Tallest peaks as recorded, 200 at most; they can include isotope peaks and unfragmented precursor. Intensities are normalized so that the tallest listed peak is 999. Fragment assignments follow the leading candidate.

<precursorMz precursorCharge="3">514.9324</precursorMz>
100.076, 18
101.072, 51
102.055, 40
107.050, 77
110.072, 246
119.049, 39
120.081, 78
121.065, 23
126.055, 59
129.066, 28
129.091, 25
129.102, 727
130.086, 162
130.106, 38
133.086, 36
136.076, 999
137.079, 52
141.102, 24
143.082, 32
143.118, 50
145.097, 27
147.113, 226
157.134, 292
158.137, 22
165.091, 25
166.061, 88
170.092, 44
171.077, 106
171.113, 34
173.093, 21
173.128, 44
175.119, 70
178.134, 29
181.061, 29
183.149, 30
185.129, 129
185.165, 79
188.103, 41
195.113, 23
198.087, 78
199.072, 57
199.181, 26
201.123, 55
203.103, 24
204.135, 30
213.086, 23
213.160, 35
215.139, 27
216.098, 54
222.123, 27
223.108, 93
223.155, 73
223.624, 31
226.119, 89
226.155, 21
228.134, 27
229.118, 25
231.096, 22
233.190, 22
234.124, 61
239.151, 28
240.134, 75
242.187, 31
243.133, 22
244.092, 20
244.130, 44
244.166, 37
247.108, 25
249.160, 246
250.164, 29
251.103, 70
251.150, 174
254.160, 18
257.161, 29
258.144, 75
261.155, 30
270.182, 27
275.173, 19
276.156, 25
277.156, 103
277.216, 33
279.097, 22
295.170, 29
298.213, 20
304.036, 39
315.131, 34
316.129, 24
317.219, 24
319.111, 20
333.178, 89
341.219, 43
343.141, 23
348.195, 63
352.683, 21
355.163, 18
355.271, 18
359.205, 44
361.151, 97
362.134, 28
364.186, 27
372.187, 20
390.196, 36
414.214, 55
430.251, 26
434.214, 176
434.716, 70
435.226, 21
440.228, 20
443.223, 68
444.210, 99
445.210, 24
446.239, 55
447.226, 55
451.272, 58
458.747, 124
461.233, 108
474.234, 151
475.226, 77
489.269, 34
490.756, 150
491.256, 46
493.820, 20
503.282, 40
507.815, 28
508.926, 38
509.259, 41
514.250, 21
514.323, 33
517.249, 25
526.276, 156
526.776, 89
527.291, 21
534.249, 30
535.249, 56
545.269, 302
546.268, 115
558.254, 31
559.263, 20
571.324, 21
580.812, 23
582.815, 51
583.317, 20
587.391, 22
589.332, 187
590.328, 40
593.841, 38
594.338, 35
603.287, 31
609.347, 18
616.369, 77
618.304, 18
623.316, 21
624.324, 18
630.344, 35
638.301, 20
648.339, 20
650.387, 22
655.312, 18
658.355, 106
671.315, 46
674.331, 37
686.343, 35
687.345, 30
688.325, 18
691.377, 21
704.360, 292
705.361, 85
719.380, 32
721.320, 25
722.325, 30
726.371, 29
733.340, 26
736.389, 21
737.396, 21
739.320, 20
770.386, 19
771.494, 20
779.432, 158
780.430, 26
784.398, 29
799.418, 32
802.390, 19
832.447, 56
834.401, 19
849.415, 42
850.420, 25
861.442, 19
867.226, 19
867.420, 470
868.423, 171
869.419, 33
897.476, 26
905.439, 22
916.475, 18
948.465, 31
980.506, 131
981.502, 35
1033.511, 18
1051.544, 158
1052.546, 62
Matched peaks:
101.072 → a1
102.055 → imm. E
129.102 → y1-H2O
130.086 → y1-NH3
130.106 → y1-H2O iso1
136.076 → imm. Y
137.079 → imm. Y iso1
147.113 → y1
157.134 → int(IA-CO)
158.137 → int(IA-CO) iso1
185.129 → int(IA)
188.103 → a2
198.087 → b2-H2O
199.072 → b2-NH3
216.098 → b2
223.108 → int(SY-CO)
244.130 → int(DK)
249.160 → int(YI-CO)
250.164 → int(YI-CO) iso1
251.103 → int(SY)
257.161 → int(KQ)
258.144 → y2-H2O
276.156 → y2
277.156 → int(YI)
279.097 → int(YD)
295.170 → y5^2+
298.213 → int(IAL)
315.131 → int(QGE)
333.178 → y3
352.683 → y6^2+
361.151 → b3-H2O
362.134 → b3-NH3
364.186 → int(SYI)
372.187 → int(DKQ)
434.214 → y7^2+
434.716 → y7^2+ iso1
435.226 → int(SYIA)
443.223 → y4-H2O
444.210 → y4-NH3
445.210 → y4-NH3 iso1
461.233 → y4
474.234 → b4-H2O
490.756 → y8^2+
491.256 → y8^2+ iso1
508.926 → p-H2O^3+
509.259 → p-NH3^3+
526.276 → y9^2+
526.776 → y9^2+ iso1
535.249 → int(YDKQ)
545.269 → b5-H2O
546.268 → b5-H2O iso1
571.324 → y5-H2O
582.815 → y10^2+
583.317 → y10^2+ iso1
589.332 → y5
658.355 → b6-H2O
686.343 → y6-H2O
687.345 → y6-H2O iso1
704.360 → y6
705.361 → y6 iso1
849.415 → y7-H2O
850.420 → y7-H2O iso1
867.420 → y7
868.423 → y7 iso1
869.419 → y7 iso2
980.506 → y8
981.502 → y8 iso1
1051.544 → y9
1052.546 → y9 iso1
Best match: QSYIALYDKQGEK - very high
PTMs: none
Formula: C69H107N17O23
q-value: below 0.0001
From protein: Alkyl hydroperoxide reductase subunit C/ Thiol specific antioxidant domain-containing protein (HCBAA847_0350, A0AAI8MME1)
Location: 158-170
Neutral mass: 1541.775 Da
Order taken from the database: Q1-S2

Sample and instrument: The sample under study is from Helicobacter cinaedi CCUG 18818 = ATCC BAA-847. Experimental condition: strain: ATCC BAA-847. Protein cleavage by trypsin. Acquisition was done on Q Exactive HF.